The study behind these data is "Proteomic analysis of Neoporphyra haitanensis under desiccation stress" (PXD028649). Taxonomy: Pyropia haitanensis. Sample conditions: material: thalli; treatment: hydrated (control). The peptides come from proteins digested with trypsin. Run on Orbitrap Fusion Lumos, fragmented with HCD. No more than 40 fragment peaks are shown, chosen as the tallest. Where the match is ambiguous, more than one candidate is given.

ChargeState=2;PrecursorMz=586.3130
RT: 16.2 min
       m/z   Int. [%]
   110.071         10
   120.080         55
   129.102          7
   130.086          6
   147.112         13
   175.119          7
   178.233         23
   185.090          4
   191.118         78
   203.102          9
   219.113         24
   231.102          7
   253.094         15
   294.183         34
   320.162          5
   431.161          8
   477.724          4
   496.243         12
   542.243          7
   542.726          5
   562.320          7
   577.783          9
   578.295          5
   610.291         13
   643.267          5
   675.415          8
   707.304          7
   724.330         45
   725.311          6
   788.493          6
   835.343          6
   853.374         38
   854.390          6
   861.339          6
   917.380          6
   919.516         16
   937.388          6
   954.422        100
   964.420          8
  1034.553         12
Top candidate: HDMILHLHR - highly likely
Precursor error: +2.9 ppm
Explained intensity: 14%
Bond coverage: 6 of 8
Neutral mass: 1170.611 Da
Residues whose order the peaks leave open: H6-H8
Marked peaks: 175.119 -> y1 | 562.320 -> y4 | 675.415 -> y5 | 788.493 -> y6 | 919.516 -> y7 | 1034.553 -> y8 | 253.094 -> b2 | 610.291 -> b5 | 110.071 -> immonium H